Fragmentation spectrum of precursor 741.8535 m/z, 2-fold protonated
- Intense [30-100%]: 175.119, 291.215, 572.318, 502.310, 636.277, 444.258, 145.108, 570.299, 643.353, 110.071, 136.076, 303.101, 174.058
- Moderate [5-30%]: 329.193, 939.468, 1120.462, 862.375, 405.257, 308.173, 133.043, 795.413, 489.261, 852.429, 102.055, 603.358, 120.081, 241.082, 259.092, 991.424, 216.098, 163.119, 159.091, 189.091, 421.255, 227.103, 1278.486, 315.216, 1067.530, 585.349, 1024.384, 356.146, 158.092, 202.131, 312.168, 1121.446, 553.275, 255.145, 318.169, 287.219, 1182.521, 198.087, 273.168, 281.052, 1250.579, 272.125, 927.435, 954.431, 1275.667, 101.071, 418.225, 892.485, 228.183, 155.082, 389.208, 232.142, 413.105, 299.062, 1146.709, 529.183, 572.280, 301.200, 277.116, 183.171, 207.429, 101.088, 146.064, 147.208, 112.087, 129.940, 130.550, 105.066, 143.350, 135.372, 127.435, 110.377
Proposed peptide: [+42.0106]-MEIQSGPQPGSPGR - 99%
PTMs: acetylation on the N-terminus
Formula: C61H99N19O22S
Theoretical neutral mass: 1481.6933 Da
Error: -0.6 ppm
Intensity explained: 26%
Bonds covered: 10 of 13
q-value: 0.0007
Protein: Tubulin--tyrosine ligase-like protein 12 (Ttll12, Q3UDE2)
Taxon: Mus musculus
Stretches of unproven order: P7-Q8, P9-S11
Peak assignments: 101.071 is Q immonium, 102.055 is E immonium, 112.087 is R-NH3 immonium, 146.064 is a1, 158.092 is y1-NH3, 174.058 is b1, 175.119 is y1, 232.142 is y2, 303.101 is b2, 312.168 is y3-NH3, 329.193 is y3, 389.208 is y8-H2O++, 553.275 is y6-NH3, 570.299 is y6, 795.413 is y8, 852.429 is y9, 939.468 is y10, 1067.530 is y11

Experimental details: The sample under study is from Mus musculus. Recorded for this sample: material: sperm; itraq mix: Cmtm4 knockout and wild type. Protease for the digest: trypsin. Measurements were performed with Q Exactive as the instrument.